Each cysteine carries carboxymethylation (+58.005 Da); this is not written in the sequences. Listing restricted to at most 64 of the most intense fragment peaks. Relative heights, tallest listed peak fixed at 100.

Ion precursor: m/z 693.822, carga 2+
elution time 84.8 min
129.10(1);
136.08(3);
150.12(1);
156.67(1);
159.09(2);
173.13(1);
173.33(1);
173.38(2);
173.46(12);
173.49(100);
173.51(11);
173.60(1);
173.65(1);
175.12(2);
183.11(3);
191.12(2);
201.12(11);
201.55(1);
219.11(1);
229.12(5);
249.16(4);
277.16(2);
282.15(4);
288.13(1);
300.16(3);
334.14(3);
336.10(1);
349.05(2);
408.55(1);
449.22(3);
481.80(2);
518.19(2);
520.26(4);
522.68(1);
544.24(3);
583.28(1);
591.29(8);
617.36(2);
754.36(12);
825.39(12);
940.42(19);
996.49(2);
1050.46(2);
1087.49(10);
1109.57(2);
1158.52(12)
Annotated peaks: 136.08 -> imm Y; 175.12 -> y1; 201.12 -> a2; 229.12 -> b2; 282.15 -> b3-H2O; 300.16 -> b3; 334.14 -> int. AFD; 449.22 -> y3; 520.26 -> y4; 544.24 -> y9^2+; 591.29 -> y5; 754.36 -> y6; 825.39 -> y7; 940.42 -> y8; 1087.49 -> y9; 1158.52 -> y10
Peptide: EVAFDAYAACLR - 0.99
Elemental formula: C61H91N15O20S | Share of listed intensity explained: 40% | Backbone bonds with an ion: 9 of 11 | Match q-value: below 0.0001 | Measured neutral mass: 1385.629 Da

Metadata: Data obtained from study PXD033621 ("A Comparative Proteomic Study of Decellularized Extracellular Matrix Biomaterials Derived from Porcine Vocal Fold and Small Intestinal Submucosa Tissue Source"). The material is from Sus scrofa. Digestion enzyme: trypsin. Mass spectrometer: Orbitrap Fusion.